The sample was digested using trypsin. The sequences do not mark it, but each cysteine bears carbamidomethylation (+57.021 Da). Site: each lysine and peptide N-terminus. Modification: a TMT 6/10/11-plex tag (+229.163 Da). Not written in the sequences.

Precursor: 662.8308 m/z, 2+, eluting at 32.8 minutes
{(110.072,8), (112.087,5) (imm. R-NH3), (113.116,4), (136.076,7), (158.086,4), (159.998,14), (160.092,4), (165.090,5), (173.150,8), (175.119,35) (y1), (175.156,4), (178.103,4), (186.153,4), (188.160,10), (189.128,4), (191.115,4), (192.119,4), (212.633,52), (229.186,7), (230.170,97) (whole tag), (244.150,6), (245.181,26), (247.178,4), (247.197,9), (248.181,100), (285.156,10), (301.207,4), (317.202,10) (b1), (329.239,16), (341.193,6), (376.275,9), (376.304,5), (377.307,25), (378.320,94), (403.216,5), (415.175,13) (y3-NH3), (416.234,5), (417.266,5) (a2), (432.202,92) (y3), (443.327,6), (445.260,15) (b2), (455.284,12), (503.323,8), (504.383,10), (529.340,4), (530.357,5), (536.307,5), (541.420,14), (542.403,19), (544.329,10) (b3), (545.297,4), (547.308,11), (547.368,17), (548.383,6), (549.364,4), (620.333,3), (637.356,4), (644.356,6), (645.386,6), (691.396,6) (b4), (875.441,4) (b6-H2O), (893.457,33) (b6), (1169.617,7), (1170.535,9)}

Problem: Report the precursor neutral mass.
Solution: With 1.00728 as the proton mass, (m/z − 1.00728) × 2 = 1323.647 Da.

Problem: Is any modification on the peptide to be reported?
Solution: No, none.

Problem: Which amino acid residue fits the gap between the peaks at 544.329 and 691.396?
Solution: The peaks are 147.067 apart, matching phenylalanine (F) with residue mass 147.068.

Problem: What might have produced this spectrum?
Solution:
1. SQVFSDPCR - confident

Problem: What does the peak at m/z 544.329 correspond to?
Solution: The signal at m/z 544.329 is annotated b3: the first 3 residues (SQV), charge 1+.

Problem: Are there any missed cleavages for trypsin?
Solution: Missed sites: 0.

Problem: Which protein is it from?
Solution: D-alanine--D-alanine ligase (ddl, Q31KL4), residues 152 to 160.

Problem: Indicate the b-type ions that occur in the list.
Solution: b1, b2, b3, b4 and b6.